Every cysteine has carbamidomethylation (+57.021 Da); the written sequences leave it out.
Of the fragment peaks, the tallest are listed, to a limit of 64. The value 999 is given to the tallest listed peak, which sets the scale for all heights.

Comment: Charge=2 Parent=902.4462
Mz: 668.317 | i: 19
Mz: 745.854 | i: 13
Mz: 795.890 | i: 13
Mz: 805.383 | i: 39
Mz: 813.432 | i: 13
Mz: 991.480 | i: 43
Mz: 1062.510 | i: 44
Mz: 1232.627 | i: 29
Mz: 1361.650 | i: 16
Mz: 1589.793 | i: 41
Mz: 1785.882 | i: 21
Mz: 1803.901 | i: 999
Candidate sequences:
  TLVEEGLASVHAYSAEK - near certain, 99%
Mods: none; Molecular formula: C79H126N20O28; Calculated mass: 1802.9050 Da; Precursor mass error: -15.1 ppm; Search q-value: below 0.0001; From protein: Probable endonuclease LCL3 (PDIGIT_LOCUS14342, A0A9W4XR30); Residues: 578-594; Protein's organism: Periconia digitata; Order not shown by the fragments: T1-L2, G6-L7, S9-V10, A12-K17
Fragment assignments:
668.317,y6
745.854,y14^2
805.383,y7
813.432,b8
991.480,y9
1062.510,y10
1232.627,y12
1361.650,y13
1589.793,y15
1803.901,prec

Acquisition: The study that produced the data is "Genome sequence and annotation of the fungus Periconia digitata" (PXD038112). The origin of the sample is Periconia digitata. The proteins had been digested by trypsin. Mass spectrometer used: timsTOF Pro.